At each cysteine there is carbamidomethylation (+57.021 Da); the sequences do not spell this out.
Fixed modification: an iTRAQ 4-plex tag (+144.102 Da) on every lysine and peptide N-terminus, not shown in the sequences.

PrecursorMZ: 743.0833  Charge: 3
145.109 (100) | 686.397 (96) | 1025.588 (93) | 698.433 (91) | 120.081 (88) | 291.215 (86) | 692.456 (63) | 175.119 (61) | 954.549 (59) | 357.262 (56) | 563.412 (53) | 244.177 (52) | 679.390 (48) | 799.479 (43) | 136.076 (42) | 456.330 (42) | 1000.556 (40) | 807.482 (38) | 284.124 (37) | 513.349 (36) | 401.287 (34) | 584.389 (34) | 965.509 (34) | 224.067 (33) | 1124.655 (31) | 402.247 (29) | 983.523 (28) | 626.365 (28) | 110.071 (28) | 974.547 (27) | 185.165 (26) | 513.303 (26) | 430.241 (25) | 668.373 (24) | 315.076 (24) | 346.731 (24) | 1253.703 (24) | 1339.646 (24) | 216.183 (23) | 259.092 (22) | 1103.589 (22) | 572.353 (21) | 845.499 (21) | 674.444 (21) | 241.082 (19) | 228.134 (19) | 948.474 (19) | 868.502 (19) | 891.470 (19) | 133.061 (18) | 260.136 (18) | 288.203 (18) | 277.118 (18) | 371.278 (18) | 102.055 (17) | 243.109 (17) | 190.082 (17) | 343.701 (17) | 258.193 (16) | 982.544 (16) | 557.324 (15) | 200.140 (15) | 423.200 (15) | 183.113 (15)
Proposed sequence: VLVGANFEEVAFDEKK [near certain]
Modifications: only the fixed ones; Chemical formula: C94[13C]9H163N22[15N]3O29; Precursor error: +0.9 ppm; Explained intensity: 57%; Backbone bonds with an ion: 15 of 15; From protein: Protein disulfide-isomerase (P4hb, P09103); Protein's organism: Mus musculus; Precursor neutral mass: 2226.228 Da; Order not shown by the fragments: none
Marked peaks: {"102.055": "imm. E", "120.081": "imm. F", "145.109": "cleaved tag", "216.183": "a1", "228.134": "int. VGA", "241.082": "int. EE-H2O", "243.109": "int. GAN", "244.177": "b1", "259.092": "int. EE", "277.118": "int. FE", "291.215": "y1", "346.731": "y3^2", "357.262": "b2", "402.247": "int. EK", "456.330": "b3", "513.349": "b4", "563.412": "y2", "584.389": "b5", "674.444": "y3-H2O", "692.456": "y3", "698.433": "b6", "807.482": "y4", "845.499": "b7", "954.549": "y5", "974.547": "b8", "983.523": "y15-H2O^2", "1025.588": "y6", "1103.589": "b9", "1124.655": "y7", "1253.703": "y8"}

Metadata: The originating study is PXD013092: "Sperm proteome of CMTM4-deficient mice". Source organism: Mus musculus. The proteins had been digested by trypsin. Instrument: Q Exactive.